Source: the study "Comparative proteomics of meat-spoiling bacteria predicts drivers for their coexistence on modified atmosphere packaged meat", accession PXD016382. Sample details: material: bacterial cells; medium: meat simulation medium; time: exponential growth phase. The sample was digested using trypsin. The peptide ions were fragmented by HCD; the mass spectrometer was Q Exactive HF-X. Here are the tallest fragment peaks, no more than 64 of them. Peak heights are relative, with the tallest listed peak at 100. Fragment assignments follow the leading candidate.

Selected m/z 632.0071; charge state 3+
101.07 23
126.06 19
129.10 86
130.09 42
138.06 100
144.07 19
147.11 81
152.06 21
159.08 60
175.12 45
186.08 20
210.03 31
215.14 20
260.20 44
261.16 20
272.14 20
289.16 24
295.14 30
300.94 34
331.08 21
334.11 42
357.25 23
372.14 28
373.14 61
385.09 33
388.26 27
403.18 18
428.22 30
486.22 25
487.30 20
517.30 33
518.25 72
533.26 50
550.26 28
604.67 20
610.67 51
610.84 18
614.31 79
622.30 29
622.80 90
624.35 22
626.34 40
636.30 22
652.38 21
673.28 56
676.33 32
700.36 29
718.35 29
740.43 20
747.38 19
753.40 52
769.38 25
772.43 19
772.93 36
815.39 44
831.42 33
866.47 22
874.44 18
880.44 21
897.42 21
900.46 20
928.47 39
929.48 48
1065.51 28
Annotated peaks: 101.07 (Imm-Q) | 129.10 (y1-H2O) | 130.09 (y1-NH3) | 147.11 (y1) | 260.20 (y2) | 357.25 (y3) | 610.67 (parent-CH4SO+++) | 624.35 (b5) | 626.34 (parent-NH3+++) | 652.38 (y6) | 753.40 (b6) | 769.38 (b13++) | 866.47 (b7) | 874.44 (b15++) | 900.46 (y8)
Proposed sequence: RPEQLEIQTM[Oxidation]HGTPLK 99%
Error: +11.4 ppm
Intensity explained: 25%
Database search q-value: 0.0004
Order not fixed by the main ion series: R1-L5, T9-M10, H11-T13